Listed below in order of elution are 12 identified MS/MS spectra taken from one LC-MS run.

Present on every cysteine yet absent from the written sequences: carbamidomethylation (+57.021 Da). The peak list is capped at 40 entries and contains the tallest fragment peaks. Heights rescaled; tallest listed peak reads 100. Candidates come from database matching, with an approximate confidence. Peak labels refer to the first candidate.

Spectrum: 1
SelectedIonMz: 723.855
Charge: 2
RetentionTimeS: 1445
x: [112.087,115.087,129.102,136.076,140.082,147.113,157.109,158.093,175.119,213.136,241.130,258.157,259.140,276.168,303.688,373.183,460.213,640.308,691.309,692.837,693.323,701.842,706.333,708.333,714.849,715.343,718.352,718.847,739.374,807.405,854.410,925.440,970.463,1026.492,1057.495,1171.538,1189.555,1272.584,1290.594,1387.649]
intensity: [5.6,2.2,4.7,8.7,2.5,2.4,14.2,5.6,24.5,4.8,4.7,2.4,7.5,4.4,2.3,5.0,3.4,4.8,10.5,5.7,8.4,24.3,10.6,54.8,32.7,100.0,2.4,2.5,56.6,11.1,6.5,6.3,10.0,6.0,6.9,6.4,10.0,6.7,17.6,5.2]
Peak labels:
175.12	y1 +R
276.17	y2 +T
640.31	y5 +YSN
739.37	y6 +V
854.41	y7 +D
925.44	y8 +A
1026.49	y9 +T
1189.56	y10 +Y
1290.59	y11 +T
258.16	b2 +RT
708.33	b6
807.41	b7 +V
970.46	b8 +Y
1057.50	b9 +S
1171.54	b10 +N
1272.58	b11 +T
157.11	y1-H2O
158.09	y1-NH3
259.14	y2-NH3
373.18	y3-NH3
460.21	y4-NH3
241.13	b2-NH3
691.31	b6-NH3
714.85	prec-H2O^2
715.34	prec-NH3^2
112.09	Imm-R-NH3
136.08	Imm-Y
Putative IDs:
1. RTYTADVYSNTR | near certain
Modified residues: none; Elemental formula: C61H95N19O22; Measured neutral mass: 1445.695 Da

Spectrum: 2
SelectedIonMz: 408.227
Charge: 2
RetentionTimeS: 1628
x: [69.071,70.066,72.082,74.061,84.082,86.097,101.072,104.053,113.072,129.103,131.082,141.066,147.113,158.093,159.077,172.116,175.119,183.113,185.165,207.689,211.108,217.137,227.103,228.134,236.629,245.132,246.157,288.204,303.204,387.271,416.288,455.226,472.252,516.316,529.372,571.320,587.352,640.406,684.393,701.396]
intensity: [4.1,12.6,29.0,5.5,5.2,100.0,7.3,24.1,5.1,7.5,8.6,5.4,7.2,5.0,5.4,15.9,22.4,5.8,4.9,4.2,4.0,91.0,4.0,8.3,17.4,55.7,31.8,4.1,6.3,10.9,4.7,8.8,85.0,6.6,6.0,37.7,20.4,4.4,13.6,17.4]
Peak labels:
175.12	y1 +R
246.16	y2 +A
472.25	y4 +PE
236.63	y4^2
571.32	y5 +V
245.13	b2 +ML
158.09	y1-NH3
455.23	y4-NH3
217.14	a2
227.10	int. PE
70.07	Imm-P
72.08	Imm-V
86.10	Imm-L/I
104.05	Imm-M
Putative IDs:
1. MLVPEAR | near certain
Modified residues: none; Elemental formula: C35H62N10O10S; Measured neutral mass: 814.439 Da

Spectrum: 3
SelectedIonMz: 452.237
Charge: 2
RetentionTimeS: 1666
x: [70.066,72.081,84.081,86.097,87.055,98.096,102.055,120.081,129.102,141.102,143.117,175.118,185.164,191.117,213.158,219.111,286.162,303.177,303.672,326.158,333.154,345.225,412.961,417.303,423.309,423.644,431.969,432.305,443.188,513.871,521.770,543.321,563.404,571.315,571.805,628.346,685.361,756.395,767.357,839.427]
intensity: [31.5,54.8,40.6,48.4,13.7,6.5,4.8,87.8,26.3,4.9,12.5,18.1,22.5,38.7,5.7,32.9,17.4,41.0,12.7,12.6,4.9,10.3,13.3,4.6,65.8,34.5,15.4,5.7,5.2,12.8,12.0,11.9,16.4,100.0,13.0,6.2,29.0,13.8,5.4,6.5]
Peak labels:
175.12	y1 +R
345.23	y3 +IG
571.32	y5 +PE
286.16	y5^2
685.36	y6 +N
756.40	y7 +A
219.11	b2 +FA
333.15	b3 +N
191.12	a2
70.07	Imm-P
86.10	Imm-L/I
87.06	Imm-N
102.06	Imm-E
120.08	Imm-F
Putative IDs:
1. FANPEIGR | near certain
Modified residues: none; Elemental formula: C40H62N12O12; Measured neutral mass: 902.459 Da

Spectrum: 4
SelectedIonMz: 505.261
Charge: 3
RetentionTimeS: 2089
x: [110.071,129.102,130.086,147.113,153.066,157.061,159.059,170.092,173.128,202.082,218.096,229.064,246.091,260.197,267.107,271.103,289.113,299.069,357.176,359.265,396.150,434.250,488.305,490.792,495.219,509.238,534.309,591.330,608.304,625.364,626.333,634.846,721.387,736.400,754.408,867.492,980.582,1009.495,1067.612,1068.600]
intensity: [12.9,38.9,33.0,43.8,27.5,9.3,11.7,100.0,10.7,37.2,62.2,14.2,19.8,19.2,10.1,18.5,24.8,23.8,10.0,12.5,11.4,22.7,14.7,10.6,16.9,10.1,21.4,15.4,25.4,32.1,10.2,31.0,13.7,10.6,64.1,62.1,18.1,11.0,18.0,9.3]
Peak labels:
147.11	y1 +K
260.20	y2 +I
359.27	y3 +V
488.31	y4 +E
625.36	y5 +H
754.41	y6 +E
867.49	y7 +I
434.25	y7^2
980.58	y8 +L
490.79	y8^2
1067.61	y9 +S
534.31	y9^2
591.33	y10^2 +N
634.85	y11^2 +S
246.09	b2 +NM
129.10	y1-H2O
130.09	y1-NH3
736.40	y6-H2O
626.33	y11-NH3^2
229.06	b2-NH3
218.10	a2
202.08	int. SN
267.11	int. EH
271.10	int. SNS-H2O
289.11	int. SNS
396.15	int. EHE
495.22	int. EHEV
509.24	int. IEHE
110.07	Imm-H
Putative IDs:
1. NMSNSLIEHEVIK | near certain
Modified residues: none; Elemental formula: C64H108N18O22S; Measured neutral mass: 1512.761 Da

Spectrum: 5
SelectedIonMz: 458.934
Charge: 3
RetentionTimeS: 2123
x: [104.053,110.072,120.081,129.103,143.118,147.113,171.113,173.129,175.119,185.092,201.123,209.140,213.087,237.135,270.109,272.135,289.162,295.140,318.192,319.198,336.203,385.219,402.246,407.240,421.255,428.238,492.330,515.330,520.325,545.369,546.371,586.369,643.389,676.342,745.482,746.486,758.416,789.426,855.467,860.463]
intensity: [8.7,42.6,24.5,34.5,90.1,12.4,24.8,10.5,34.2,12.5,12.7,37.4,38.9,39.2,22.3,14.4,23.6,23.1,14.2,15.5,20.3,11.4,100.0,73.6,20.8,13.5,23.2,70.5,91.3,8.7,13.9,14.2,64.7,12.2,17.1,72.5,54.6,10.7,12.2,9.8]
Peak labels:
175.12	y1 +R
289.16	y2 +N
402.25	y3 +L
515.33	y4 +I
586.37	y5 +A
643.39	y6 +G
758.42	y7 +D
855.47	y8 +P
428.24	y8^2
237.14	b2 +HV
336.20	b3 +V
407.24	b4 +A
520.33	b5 +L
789.43	b8 +PDG
860.46	b9 +A
272.14	y2-NH3
385.22	y3-NH3
318.19	b3-H2O
209.14	a2
492.33	a5
143.12	int. VA-CO
171.11	int. VA
185.09	int. PD-CO
213.09	int. PD
270.11	int. PDG
110.07	Imm-H
Putative IDs:
1. HVVALPDGAILNR | near certain
Modified residues: none; Elemental formula: C61H103N19O17; Measured neutral mass: 1373.780 Da

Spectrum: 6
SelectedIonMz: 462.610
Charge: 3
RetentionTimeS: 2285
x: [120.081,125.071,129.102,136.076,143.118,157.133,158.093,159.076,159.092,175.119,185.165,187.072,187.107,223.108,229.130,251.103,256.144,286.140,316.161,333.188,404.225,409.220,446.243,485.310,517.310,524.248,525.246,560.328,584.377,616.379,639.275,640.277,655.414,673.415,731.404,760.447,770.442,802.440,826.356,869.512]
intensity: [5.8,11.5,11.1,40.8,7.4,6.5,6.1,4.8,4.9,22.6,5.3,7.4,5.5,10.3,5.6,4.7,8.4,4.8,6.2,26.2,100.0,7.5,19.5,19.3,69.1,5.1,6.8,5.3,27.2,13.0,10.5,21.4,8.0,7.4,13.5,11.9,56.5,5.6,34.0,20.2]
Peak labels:
175.12	y1 +R
333.19	y3 +SA
404.23	y4 +A
517.31	y5 +I
616.38	y6 +V
731.40	y7 +D
802.44	y8 +A
485.31	b5
584.38	b6 +V
655.41	b7 +A
770.44	b8 +D
869.51	b9 +V
158.09	y1-NH3
229.13	y2-NH3
316.16	y3-NH3
159.08	int. AS
187.07	int. AD
286.14	int. VAD
Putative IDs:
1. KLTAAVADVIASAR | near certain
Modified residues: none; Elemental formula: C60H108N18O19; Measured neutral mass: 1384.808 Da

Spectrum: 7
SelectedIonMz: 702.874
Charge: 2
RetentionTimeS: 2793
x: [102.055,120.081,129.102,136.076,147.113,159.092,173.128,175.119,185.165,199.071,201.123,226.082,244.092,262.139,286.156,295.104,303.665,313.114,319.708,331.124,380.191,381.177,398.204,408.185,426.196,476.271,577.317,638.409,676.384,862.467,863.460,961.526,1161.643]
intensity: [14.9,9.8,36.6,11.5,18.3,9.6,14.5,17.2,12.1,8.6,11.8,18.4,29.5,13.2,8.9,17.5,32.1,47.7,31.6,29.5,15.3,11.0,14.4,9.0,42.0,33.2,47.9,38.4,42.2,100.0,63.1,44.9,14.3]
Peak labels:
147.11	y1 +K
262.14	y2 +D
476.27	y4 +TL
577.32	y5 +T
676.38	y6 +V
862.47	y7 +W
961.53	y8 +V
1161.64	y10 +SL
244.09	b2 +EN
331.12	b3 +S
129.10	y1-H2O
226.08	b2-H2O
313.11	b3-H2O
426.20	b4-H2O
102.06	a1
173.13	int. SL-CO
201.12	int. SL
286.16	int. VW
159.09	Imm-W
Putative IDs:
1. ENSLVWVTTLDK | near certain
Modified residues: none; Elemental formula: C63H101N15O21; Measured neutral mass: 1403.733 Da

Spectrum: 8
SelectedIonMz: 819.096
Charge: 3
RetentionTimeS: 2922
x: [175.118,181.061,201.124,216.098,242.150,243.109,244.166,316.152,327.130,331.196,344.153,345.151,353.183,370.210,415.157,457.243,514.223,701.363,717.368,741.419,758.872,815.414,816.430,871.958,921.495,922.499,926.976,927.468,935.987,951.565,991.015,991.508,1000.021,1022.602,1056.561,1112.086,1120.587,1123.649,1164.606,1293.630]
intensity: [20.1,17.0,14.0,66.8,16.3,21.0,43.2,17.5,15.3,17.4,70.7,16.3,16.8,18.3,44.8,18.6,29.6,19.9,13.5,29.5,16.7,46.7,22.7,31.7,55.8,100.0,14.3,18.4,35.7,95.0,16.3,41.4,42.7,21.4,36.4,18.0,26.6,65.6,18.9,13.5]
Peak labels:
244.17	y2 +PK
331.20	y3 +S
701.36	y12^2
758.87	y13^2 +D
815.41	y14^2 +I
871.96	y15^2 +I
935.99	y16^2 +Q
1000.02	y17^2 +Q
1056.56	y18^2 +L
1120.59	y19^2 +Q
216.10	b2 +SQ
344.15	b3 +Q
457.24	b4 +L
926.98	y16-H2O^2
927.47	y16-NH3^2
991.02	y17-H2O^2
991.51	y17-NH3^2
1112.09	y19-NH3^2
327.13	b3-NH3
922.50	b8-NH3
201.12	int. LS
242.15	int. QL
370.21	int. QQL
Putative IDs:
1. SQQLQQIIDTAWENRAELSPK | near certain
Modified residues: none; Elemental formula: C106H171N31O36; Measured neutral mass: 2454.266 Da

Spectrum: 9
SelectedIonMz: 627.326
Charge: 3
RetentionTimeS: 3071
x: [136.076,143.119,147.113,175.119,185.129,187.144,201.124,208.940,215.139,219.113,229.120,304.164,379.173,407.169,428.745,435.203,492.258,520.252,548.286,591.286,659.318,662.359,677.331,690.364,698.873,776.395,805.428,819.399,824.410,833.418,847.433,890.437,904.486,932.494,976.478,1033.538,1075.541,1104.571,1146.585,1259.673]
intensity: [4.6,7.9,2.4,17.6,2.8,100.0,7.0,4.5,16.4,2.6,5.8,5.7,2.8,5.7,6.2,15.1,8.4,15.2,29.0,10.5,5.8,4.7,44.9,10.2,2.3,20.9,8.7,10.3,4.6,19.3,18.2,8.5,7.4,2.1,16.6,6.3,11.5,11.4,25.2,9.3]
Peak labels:
175.12	y1 +R
304.16	y2 +E
435.20	y3 +M
548.29	y4 +L
677.33	y5 +E
776.40	y6 +V
847.43	y7 +A
976.48	y8 +E
1075.54	y9 +V
1146.59	y10 +A
1259.67	y11 +L
698.87	y12^2 +H
833.42	y15^2 +GPD
215.14	b2 +TI
805.43	b8
904.49	b9 +V
1033.54	b10 +E
1104.57	b11 +A
659.32	y5-H2O
690.36	y12-NH3^2
824.41	y15-H2O^2
187.14	a2
185.13	int. LA
201.12	int. VE-CO
229.12	int. VE
407.17	int. GPDH
Putative IDs:
1. TIGPDHLAVEAVELMER | near certain
Modified residues: none; Elemental formula: C81H134N22O27S; Measured neutral mass: 1878.956 Da

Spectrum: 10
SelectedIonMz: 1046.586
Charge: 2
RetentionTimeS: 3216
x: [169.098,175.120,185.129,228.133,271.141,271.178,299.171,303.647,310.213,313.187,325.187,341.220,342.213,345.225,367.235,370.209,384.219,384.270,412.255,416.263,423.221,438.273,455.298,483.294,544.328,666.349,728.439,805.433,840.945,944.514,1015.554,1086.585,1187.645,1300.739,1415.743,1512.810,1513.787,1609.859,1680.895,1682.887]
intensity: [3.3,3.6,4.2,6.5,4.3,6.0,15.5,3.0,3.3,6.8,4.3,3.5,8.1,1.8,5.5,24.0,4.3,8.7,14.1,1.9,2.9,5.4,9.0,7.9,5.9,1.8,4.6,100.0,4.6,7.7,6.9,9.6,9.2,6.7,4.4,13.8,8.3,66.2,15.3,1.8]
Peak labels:
175.12	y1 +R
345.23	y3 +LG
416.26	y4 +A
544.33	y6 +GA
728.44	y8 +AL
944.51	y10 +SE
1015.55	y11 +A
1086.59	y12 +A
1187.65	y13 +T
1300.74	y14 +L
1415.74	y15 +D
1512.81	y16 +P
1609.86	y17 +P
805.43	y17^2
1680.90	y18 +A
840.95	y18^2
185.13	b2 +IA
313.19	b4 +AG
412.26	b5 +V
483.29	b6 +A
455.30	a6
169.10	int. AP
228.13	int. AGV
299.17	int. AAGV
325.19	int. GVAP
Putative IDs:
1. IAAGVAPPDLTAASEALGAALGR | very likely
Modified residues: none; Elemental formula: C91H154N26O30; Measured neutral mass: 2091.157 Da

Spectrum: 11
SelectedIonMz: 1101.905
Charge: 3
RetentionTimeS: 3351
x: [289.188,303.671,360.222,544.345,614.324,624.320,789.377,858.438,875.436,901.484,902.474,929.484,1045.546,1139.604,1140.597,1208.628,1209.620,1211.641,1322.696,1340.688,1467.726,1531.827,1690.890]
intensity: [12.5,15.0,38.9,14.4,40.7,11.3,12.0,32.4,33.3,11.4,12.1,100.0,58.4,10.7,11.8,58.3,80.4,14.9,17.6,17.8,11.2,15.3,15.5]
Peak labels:
289.19	y3 +AAK
360.22	y4 +A
544.35	y6 +AI
875.44	y9 +SED
1045.55	y11 +GI
1208.63	y12 +Y
1531.83	y15 +PLI
614.32	b6
858.44	b8 +PF
929.48	b9 +A
1139.60	b11 +PL
1467.73	b14 +AEQ
1322.70	b13-NH3
901.48	a9
Putative IDs:
1. RAVEGTPFAPLAEQM(+15.99)TGPLIYGISEDAIAAAK | very likely
Modified residues: oxidation on M15; Elemental formula: C147H235N37O47S; Measured neutral mass: 3302.693 Da

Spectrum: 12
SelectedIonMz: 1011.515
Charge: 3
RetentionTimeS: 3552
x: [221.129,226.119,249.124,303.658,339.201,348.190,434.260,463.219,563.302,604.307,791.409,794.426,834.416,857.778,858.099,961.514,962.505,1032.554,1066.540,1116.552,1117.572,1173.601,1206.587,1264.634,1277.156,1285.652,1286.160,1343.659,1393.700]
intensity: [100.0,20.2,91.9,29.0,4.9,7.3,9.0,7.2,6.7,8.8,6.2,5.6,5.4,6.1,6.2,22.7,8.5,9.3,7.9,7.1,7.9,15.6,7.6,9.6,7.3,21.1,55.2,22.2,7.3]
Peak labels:
434.26	y4
563.30	y5 +E
791.41	y7 +EV
961.51	y9 +GL
1032.55	y10 +A
1264.63	y12 +TM
1116.55	y21^2
1285.65	y24^2 +PQL
249.12	b2 +TF
348.19	b3 +V
463.22	b4 +D
1343.66	b25^2
1277.16	y24-NH3^2
221.13	a2
226.12	int. PQ
339.20	int. PQL
1286.16	y24^2+i
Putative IDs:
1. TFVDPQLTTDELSHALTMAGLEVESLSK | very likely
Modified residues: none; Elemental formula: C132H214N32O47S; Measured neutral mass: 3031.523 Da

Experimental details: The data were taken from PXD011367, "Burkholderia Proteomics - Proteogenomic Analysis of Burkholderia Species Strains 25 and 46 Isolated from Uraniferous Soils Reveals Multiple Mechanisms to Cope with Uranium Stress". Sample: Burkholderia sp. H5.7(2011). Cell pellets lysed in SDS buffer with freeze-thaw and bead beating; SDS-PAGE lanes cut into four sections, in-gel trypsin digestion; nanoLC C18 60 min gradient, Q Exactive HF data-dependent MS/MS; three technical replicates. Digestion: trypsin.